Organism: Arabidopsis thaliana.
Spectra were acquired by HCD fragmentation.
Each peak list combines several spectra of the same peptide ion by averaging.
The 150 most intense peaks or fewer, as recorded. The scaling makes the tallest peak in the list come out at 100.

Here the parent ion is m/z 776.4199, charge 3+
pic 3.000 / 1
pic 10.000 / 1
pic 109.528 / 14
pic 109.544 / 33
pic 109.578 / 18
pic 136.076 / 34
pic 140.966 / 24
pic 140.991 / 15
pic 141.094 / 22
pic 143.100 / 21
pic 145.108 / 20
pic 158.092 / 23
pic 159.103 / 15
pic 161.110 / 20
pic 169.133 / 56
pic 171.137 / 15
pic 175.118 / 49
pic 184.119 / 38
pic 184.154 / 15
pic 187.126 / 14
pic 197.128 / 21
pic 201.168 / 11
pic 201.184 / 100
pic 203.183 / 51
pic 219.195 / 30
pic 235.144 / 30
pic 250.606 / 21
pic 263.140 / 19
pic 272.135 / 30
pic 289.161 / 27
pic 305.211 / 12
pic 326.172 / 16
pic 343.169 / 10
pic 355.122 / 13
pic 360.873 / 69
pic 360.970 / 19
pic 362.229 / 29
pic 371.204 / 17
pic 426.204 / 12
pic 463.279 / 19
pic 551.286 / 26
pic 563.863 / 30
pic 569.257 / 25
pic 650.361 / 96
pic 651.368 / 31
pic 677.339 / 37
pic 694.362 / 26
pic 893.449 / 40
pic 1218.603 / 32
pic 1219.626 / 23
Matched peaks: 136.076 is Imm-Y, 158.092 is y1-NH3, 175.118 is y1, 272.135 is y3-NH3, 289.161 is y3, 305.211 is whole tag, 326.172 is PVE internal, 362.229 is b1, 371.204 is y4-NH3, 463.279 is a2, 551.286 is y5, 569.257 is PVEGAD internal, 650.361 is y6, 651.368 is y6+i, 677.339 is b4, 893.449 is y9, 1218.603 is y12, 1219.626 is y12+i
Ranking:
- [iTRAQ8plex]-GEEGK[iTRAQ8plex]PVEGADVYVGGR (confidence 99%)
Theoretical neutral mass: 2326.2378 Da